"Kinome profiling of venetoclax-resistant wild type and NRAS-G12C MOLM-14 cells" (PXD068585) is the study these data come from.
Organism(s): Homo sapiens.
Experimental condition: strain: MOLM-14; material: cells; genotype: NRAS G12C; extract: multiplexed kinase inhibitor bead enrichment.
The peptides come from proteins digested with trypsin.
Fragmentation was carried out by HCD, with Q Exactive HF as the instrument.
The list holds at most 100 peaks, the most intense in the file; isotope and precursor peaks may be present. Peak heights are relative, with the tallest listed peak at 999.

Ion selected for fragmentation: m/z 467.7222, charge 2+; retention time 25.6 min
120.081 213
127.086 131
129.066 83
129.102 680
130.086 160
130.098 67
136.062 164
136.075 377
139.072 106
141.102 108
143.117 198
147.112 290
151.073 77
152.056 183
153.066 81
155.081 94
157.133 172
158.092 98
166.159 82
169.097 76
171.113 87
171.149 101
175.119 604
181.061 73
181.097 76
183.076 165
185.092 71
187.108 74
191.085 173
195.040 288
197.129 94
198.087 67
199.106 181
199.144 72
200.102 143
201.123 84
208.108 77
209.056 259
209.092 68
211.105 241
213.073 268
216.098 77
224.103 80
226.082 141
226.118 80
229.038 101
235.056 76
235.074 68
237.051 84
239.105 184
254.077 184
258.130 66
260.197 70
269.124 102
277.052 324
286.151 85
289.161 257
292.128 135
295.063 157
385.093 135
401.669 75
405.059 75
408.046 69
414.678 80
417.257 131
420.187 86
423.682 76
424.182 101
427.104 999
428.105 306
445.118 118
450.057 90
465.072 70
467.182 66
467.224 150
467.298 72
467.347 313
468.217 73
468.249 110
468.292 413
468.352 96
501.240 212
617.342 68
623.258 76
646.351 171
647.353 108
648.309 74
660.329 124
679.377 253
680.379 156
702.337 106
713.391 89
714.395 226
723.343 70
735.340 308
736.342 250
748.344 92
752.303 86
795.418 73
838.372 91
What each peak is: y(1) at 175.119, y(2) at 289.161, y(4) at 501.240, y(5) at 648.309, y(6) at 735.340, b(2) at 200.102, y(1)-NH3 at 158.092, b(2)-NH3 at 183.076, b(3)-H2O at 269.124, immonium F at 120.081, y(6) isotope at 736.342
Peptide call: AQSFPDNR
Est. probability: 0.95
Modifications: none
Molecular formula: C39H59N13O14
Theoretical neutral mass: 933.4304 Da
Explained intensity: 16%
Protein: Mitogen-activated protein kinase kinase kinase 3 (MAP3K3, Q99759)
Species: Homo sapiens
Measured neutral mass: 933.430 Da
Order taken from the database: A1-Q2, P5-D6